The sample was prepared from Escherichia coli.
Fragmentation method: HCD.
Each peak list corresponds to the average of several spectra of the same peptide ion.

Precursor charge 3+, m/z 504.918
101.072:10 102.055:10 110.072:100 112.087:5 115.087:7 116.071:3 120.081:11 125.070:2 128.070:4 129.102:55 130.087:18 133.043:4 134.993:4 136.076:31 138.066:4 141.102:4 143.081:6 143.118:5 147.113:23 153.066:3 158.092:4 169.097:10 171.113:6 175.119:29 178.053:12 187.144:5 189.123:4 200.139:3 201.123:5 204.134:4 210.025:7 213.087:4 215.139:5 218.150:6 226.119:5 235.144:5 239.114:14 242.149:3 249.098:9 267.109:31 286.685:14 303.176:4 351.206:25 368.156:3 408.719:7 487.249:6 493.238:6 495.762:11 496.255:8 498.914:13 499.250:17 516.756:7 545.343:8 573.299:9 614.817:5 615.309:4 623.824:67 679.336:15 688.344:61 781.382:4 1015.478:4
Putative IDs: {"HETISEDELRQR": "99%"}
Formula: C61H101N21O24; Explained intensity: 62%; Protein match: Medium/long-chain acyl-CoA thioesterase YigI (yigI, P0ADP2); Order not fixed by the main ion series: S5-E6, L9-R10
Peak labels:
imm(Q)	101.072
imm(E)	102.055
imm(H)	110.072
imm(R-NH3)	112.087
y(1)-NH3	158.092
y(1)	175.119
internal TI-CO	187.144
internal IS	201.123
internal TI	215.139
a(2)	239.114
b(2)-H2O	249.098
b(2)	267.109
y(4)++	286.685
y(2)	303.176
y(5)++	351.206
b(3)	368.156
y(6)++	408.719
precursor-H2O+++	498.914
precursor-H2O+++ M+1	499.250
y(8)++	516.756
y(9)++	573.299
y(10)-H2O++	614.817
y(10)-NH3++	615.309
y(10)++	623.824
y(11)-H2O++	679.336
y(11)++	688.344
y(8)-NH3	1015.478